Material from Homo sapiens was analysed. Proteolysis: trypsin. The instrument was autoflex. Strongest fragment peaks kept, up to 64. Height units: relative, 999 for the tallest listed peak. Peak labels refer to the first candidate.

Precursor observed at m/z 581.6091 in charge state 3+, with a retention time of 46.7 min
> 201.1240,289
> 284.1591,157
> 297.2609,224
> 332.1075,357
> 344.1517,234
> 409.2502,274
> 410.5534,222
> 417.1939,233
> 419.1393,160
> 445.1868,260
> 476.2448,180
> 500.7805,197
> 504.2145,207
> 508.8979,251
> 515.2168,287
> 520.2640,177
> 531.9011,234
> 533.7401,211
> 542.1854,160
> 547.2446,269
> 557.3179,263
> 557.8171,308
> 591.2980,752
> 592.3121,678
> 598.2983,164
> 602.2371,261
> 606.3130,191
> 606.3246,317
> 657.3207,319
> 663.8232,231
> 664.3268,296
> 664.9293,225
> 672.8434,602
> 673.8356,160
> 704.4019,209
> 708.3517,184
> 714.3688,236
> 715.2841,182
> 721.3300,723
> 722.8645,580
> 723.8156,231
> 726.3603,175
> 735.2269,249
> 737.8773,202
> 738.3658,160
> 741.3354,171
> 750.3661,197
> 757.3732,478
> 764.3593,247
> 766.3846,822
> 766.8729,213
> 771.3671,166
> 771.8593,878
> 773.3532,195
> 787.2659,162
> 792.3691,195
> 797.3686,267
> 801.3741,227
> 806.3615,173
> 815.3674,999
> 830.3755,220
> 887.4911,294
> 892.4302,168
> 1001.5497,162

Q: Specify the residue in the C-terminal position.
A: Arginine (R)

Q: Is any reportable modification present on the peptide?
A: Yes, this peptide carries phosphorylation on S8.

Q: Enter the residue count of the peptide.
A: The peptide has 15 residues.

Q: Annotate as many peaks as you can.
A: 815.3674 is y14²⁺ | 771.8593 is y13²⁺ | 766.3846 is y14-H3PO4²⁺ | 721.3300 is y12²⁺ | 722.8645 is y13-H3PO4²⁺ | 332.1075 is int. TDD | 557.8171 is y10-H3PO4²⁺ M+1 | 664.3268 is y11²⁺ M+1 | 201.1240 is b2 | 409.2502 is y7²⁺ | 557.3179 is y10-H3PO4²⁺ | 417.1939 is b4 | 663.8232 is y11²⁺ | 704.4019 is y6 | 500.7805 is y9-H3PO4²⁺ | 606.3130 is y10²⁺ | 520.2640 is y4 | 806.3615 is y14-H2O²⁺ | 741.3354 is b7-H2O | 419.1393 is int. STDD | 284.1591 is b3-H2O

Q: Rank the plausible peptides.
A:
1. LSTDDLNS(ph)LIAHAHR [near certain]